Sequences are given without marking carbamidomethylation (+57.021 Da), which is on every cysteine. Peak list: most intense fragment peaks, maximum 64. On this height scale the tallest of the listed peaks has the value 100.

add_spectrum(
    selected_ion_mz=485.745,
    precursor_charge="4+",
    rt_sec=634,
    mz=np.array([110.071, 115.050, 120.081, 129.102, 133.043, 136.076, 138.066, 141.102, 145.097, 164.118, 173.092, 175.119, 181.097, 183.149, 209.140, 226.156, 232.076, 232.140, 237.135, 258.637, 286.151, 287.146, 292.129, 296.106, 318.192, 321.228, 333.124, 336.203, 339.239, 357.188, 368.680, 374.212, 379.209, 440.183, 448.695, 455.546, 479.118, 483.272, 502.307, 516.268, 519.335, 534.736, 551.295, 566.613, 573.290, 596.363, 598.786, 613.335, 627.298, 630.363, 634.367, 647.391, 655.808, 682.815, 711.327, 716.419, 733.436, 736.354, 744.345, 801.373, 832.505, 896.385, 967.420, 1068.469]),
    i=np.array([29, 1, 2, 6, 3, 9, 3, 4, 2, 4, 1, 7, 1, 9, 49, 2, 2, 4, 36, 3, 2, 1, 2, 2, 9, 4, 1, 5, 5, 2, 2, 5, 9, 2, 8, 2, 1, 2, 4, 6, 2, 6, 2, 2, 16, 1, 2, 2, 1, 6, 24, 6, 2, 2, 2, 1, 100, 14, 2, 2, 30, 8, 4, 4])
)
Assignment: KPIYQK(gg)TACYGHFGR (secure, 99%)
PTMs: a diglycine remnant of ubiquitin on K6
Chemical formula: C87H130N26O23S
Calculated monoisotopic mass: 1938.9523 Da
Bonds covered: 13 of 14
From protein: S-adenosylmethionine synthase isoform type-1 (Mat1a, Q91X83)
Protein's organism: Mus musculus
Precursor neutral mass: 1938.951 Da
Stretches of unproven order: K1-P2
Fragment assignments: y1 = 175.119, y2 = 232.140, y3 = 379.209, y4 = 516.268, y4++ = 258.637, y5 = 573.290, y5++ = 287.146, y6 = 736.354, y6++ = 368.680, y7 = 896.385, y7++ = 448.695, y8 = 967.420, y9 = 1068.469, y9++ = 534.736, y10++ = 655.808, y12++ = 801.373, b2 = 226.156, b3 = 339.239, b4 = 502.307, b5 = 630.363, y7-NH3++ = 440.183, y11-NH3++ = 711.327, b3-H2O = 321.228, b5-NH3 = 613.335, TAC internal = 333.124, Imm-H = 110.071, Imm-F = 120.081, Imm-C(cam) = 133.043, Imm-Y = 136.076
Probably mixed in: HVVFIAQR (2+, m/z 485.29): b2 = 237.135, b3 = 336.203, y3 = 374.212, b4 = 483.272, y5 = 634.367, y6 = 733.436, y7 = 832.505

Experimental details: The biological material was derived from Mus musculus. Sample conditions: material: liver tissue; health: normal tissue. The protease used was trypsin. The instrument in this experiment was Orbitrap Fusion; ions were fragmented by HCD.